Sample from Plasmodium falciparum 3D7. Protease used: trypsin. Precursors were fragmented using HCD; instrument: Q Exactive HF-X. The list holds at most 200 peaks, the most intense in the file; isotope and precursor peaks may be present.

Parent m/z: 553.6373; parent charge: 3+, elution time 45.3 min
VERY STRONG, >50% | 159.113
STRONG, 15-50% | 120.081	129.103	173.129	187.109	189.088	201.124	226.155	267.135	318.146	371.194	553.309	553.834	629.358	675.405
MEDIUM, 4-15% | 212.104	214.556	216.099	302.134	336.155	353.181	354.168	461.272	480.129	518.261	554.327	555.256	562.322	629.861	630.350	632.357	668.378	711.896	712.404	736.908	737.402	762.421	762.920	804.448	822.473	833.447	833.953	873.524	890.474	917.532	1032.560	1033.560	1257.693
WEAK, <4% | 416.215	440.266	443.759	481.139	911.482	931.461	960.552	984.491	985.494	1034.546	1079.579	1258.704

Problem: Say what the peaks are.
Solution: [(461.272, "y4"), (562.322, "y5"), (675.405, "y6"), (804.448, "y7"), (917.532, "y8"), (1032.560, "y9"), (1257.693, "y11"), (629.358, "y11++"), (736.908, "y13++"), (187.109, "b2"), (984.491, "b9"), (129.103, "y1-H2O"), (1079.579, "b10-H2O"), (159.113, "a2"), (416.215, "int(LTNS)"), (629.861, "y11++ isotope"), (985.494, "b9 isotope"), (1033.560, "y9 isotope"), (1258.704, "y11 isotope")]

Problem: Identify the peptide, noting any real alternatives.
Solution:
#1 SVTNPKDLELTNSIK: near certain, 99%

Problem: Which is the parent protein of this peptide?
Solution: Endoplasmin, putative (PF3D7_1222300, Q8I0V4), residues 717 to 731.

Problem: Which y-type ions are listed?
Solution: y4, y5, y6, y7, y8, y9, y11 and y13.

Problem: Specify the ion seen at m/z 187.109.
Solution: m/z: 187.109 | Ion: b2 | Description: the first 2 residues (SV), charge 1+

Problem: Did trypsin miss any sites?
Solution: Missed cleavage count: 1; located after K6.